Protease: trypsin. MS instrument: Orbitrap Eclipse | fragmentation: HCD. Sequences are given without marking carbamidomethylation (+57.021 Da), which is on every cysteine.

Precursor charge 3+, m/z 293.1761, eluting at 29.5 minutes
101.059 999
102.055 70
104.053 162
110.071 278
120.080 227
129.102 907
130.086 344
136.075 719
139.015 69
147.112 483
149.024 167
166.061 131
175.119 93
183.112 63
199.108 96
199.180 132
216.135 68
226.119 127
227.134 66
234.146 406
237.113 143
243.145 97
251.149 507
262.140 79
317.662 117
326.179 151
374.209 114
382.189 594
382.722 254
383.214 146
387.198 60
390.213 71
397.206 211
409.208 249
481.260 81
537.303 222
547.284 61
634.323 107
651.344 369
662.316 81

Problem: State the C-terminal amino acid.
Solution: Lysine (K)

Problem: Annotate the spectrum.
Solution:
120.080	imm. F
129.102	y1-H2O
130.086	y1-NH3
147.112	y1
199.180	a2
262.140	y2
317.662	y5-NH3^2+
326.179	y5^2+
374.209	y6-NH3^2+
382.722	y6^2+
390.213	NKF internal
409.208	y3
537.303	y4
634.323	y5-NH3
651.344	y5

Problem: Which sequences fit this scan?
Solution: LLNKFDK
Reliability: high, 99%
Other possibilities: none close

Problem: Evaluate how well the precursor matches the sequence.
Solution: Compared with the calculated m/z (293.1762), the error amounts to -0.5 ppm.

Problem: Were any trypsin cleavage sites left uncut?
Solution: 1; cleavage was missed after K4.